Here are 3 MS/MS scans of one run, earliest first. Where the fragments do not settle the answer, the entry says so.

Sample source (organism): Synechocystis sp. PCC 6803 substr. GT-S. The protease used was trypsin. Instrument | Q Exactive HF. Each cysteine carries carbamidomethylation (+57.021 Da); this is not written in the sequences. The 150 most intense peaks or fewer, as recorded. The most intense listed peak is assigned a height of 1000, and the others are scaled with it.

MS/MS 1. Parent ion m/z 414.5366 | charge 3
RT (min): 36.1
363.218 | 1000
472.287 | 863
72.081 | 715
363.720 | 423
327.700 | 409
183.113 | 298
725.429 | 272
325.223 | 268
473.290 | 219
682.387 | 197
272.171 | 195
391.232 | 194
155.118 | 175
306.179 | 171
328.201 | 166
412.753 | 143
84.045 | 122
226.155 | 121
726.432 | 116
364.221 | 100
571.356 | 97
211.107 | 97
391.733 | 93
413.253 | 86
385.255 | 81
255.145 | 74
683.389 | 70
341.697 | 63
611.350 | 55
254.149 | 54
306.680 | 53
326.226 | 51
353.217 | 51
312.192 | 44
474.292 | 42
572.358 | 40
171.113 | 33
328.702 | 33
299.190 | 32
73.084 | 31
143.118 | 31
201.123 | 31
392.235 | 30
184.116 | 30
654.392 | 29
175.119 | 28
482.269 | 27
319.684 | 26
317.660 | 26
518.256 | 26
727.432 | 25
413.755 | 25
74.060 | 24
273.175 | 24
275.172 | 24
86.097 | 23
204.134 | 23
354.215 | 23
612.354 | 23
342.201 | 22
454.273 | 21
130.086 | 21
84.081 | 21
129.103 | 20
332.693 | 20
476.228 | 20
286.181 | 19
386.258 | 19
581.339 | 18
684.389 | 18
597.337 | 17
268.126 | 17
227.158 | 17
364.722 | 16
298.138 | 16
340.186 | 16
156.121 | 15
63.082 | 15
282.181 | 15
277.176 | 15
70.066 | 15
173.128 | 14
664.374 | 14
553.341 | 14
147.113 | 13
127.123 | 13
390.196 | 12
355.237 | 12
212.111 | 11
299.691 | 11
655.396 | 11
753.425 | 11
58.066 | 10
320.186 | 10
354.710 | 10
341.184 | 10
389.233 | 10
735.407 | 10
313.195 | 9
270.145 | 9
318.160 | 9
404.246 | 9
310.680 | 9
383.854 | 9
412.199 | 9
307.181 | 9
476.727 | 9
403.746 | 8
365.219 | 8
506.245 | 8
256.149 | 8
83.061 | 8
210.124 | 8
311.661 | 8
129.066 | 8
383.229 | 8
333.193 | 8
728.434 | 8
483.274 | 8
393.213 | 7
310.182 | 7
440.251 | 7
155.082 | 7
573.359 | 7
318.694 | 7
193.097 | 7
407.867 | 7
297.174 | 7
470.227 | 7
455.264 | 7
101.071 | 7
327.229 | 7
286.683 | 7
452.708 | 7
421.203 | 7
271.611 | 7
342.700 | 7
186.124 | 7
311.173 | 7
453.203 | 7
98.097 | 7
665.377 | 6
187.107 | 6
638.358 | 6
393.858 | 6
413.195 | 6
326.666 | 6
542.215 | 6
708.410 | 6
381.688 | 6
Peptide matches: no reliable match

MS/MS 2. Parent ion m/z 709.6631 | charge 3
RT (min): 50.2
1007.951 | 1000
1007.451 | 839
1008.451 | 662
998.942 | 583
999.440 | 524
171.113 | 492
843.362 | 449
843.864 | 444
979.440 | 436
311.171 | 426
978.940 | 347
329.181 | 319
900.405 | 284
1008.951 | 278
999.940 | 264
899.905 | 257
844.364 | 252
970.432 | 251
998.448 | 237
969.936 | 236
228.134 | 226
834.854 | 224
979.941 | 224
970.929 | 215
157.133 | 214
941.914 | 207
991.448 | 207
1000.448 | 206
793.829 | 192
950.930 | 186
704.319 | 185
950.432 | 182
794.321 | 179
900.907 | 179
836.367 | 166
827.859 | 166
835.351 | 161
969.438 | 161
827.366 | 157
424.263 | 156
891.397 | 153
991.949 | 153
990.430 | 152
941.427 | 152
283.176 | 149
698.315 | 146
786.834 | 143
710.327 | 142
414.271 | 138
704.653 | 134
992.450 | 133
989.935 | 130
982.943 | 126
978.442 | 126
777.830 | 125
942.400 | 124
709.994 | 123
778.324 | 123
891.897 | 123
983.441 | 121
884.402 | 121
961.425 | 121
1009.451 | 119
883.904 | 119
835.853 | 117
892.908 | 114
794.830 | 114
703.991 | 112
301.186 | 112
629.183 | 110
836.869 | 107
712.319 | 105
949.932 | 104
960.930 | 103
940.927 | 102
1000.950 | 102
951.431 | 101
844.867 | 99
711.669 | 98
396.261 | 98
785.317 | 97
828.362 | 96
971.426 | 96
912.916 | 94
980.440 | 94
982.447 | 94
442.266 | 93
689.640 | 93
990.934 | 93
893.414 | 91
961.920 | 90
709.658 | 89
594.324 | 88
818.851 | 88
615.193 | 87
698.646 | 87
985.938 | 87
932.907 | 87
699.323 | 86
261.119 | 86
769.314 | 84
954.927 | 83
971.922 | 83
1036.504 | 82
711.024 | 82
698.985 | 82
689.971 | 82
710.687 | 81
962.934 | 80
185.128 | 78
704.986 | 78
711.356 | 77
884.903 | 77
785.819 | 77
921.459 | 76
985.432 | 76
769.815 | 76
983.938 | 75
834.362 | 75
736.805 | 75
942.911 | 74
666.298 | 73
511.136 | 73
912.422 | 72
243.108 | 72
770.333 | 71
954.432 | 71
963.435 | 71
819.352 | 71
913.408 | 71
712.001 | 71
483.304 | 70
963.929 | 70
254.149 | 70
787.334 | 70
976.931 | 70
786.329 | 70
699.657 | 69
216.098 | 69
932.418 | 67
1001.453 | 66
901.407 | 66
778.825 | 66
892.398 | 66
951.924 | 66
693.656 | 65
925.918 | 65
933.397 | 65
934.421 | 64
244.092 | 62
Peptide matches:
1. LGGTIVNIRPYQADSNEQN with a calcium ion in place of two protons (+37.947 Da) (unlocalised) - 0.90
Protein: Phycobilisome 8.9 kDa linker polypeptide, phycocyanin-associated, rod (cpcD, P73202)
Assignments: 261.119 -> y2, 629.183 -> y5, 736.805 -> y12 2+, 793.829 -> y13 2+, 843.362 -> y14 2+, 899.905 -> y15 2+, 950.432 -> y16 2+, 978.940 -> y17 2+, 1007.451 -> y18 2+, 171.113 -> b2, 228.134 -> b3, 329.181 -> b4, 442.266 -> b5, 243.108 -> y2-H2O, 244.092 -> y2-NH3, 785.317 -> y13-NH3 2+, 834.362 -> y14-H2O 2+, 834.854 -> y14-NH3 2+, 891.397 -> y15-NH3 2+, 941.427 -> y16-H2O 2+, 941.914 -> y16-NH3 2+, 969.936 -> y17-H2O 2+, 998.448 -> y18-H2O 2+, 998.942 -> y18-NH3 2+, 311.171 -> b4-H2O, 301.186 -> a4, 414.271 -> a5, 703.991 -> prec-NH3 3+, 216.098 -> internal GGT, 483.304 -> internal VNIR, 704.319 -> prec-NH3 3+ M+1, 704.653 -> prec-NH3 3+ M+2, 704.986 -> prec-NH3 3+ M+3, 785.819 -> y13-NH3 2+ M+1, 835.351 -> y14-NH3 2+ M+1, 835.853 -> y14-NH3 2+ M+2, 843.864 -> y14 2+ M+1, 844.364 -> y14 2+ M+2, 844.867 -> y14 2+ M+3, 891.897 -> y15-NH3 2+ M+1, 892.398 -> y15-NH3 2+ M+2, 900.405 -> y15 2+ M+1, 900.907 -> y15 2+ M+2, 901.407 -> y15 2+ M+3, 950.930 -> y16 2+ M+1, 951.431 -> y16 2+ M+2, 951.924 -> y16 2+ M+3, 970.432 -> y17-H2O 2+ M+1, 970.929 -> y17-H2O 2+ M+2, 971.426 -> y17-H2O 2+ M+3, 979.440 -> y17 2+ M+1, 979.941 -> y17 2+ M+2, 980.440 -> y17 2+ M+3, 999.440 -> y18-NH3 2+ M+1, 999.940 -> y18-NH3 2+ M+2, 1000.448 -> y18-NH3 2+ M+3, 1007.951 -> y18 2+ M+1, 1008.451 -> y18 2+ M+2, 1008.951 -> y18 2+ M+3

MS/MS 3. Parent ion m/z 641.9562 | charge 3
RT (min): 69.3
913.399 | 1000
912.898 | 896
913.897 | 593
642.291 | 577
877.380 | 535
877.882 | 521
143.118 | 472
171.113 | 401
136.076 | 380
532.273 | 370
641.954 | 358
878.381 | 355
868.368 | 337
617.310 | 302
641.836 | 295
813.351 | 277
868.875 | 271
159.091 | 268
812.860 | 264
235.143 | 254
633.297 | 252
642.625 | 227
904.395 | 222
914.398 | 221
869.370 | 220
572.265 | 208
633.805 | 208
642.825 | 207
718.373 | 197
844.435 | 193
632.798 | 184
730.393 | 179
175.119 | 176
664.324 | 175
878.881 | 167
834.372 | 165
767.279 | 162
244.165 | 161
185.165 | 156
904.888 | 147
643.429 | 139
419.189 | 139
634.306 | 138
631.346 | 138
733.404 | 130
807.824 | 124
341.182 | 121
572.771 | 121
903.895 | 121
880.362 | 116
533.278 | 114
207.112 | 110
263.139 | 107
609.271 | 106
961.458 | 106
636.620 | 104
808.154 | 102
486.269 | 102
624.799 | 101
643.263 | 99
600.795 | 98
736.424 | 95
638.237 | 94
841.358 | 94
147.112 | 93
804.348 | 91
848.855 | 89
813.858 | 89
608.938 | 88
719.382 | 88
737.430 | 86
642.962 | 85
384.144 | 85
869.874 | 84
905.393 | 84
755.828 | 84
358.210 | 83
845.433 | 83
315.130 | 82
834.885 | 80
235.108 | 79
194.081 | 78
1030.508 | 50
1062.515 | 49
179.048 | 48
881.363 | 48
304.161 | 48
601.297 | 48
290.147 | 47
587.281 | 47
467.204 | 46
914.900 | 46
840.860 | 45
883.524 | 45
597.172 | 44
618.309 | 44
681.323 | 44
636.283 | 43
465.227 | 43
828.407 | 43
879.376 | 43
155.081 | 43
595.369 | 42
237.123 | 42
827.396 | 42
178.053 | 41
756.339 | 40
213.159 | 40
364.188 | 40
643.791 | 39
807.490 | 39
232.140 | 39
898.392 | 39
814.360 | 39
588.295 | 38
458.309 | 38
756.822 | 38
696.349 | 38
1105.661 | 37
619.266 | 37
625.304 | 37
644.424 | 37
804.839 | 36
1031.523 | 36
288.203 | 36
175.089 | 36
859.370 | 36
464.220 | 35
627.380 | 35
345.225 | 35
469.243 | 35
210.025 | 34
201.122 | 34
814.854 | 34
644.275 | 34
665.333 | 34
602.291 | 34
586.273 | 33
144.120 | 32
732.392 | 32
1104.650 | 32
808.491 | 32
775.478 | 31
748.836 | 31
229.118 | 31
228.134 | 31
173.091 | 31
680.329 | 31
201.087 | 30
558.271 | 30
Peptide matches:
1. VAENAEELWNLMQNPK with a calcium ion in place of two protons (+37.947 Da); the site is not settled - 0.90
Protein: Ferredoxin--NADP reductase (petH, Q55318)
Assignments: 147.112 -> y1, 244.165 -> y2, 358.210 -> y3, 486.269 -> y4, 617.310 -> y5, 730.393 -> y6, 844.435 -> y7, 1030.508 -> y8, 755.828 -> y12 2+, 812.860 -> y13 2+, 877.380 -> y14 2+, 912.898 -> y15 2+, 608.938 -> y15 3+, 171.113 -> b2, 341.182 -> y3-NH3, 469.243 -> y4-NH3, 827.396 -> y7-NH3, 804.348 -> y13-NH3 2+, 868.368 -> y14-H2O 2+, 903.895 -> y15-H2O 2+, 904.395 -> y15-NH3 2+, 143.118 -> a2, 636.283 -> prec-NH3 3+, 641.954 -> prec 3+, 173.091 -> internal AE-CO, 201.087 -> internal AE, 228.134 -> internal NL, 315.130 -> internal AEN, 159.091 -> Imm-W, 144.120 -> a2 M+1, 609.271 -> y15 3+ M+1, 618.309 -> y5 M+1, 642.291 -> prec 3+ M+1, 642.625 -> prec 3+ M+2, 642.962 -> prec 3+ M+3, 828.407 -> y7-NH3 M+1, 845.433 -> y7 M+1, 868.875 -> y14-H2O 2+ M+1, 869.370 -> y14-H2O 2+ M+2, 869.874 -> y14-H2O 2+ M+3, 877.882 -> y14 2+ M+1, 878.381 -> y14 2+ M+2, 878.881 -> y14 2+ M+3, 904.888 -> y15-NH3 2+ M+1, 905.393 -> y15-NH3 2+ M+2, 913.399 -> y15 2+ M+1, 913.897 -> y15 2+ M+2, 914.398 -> y15 2+ M+3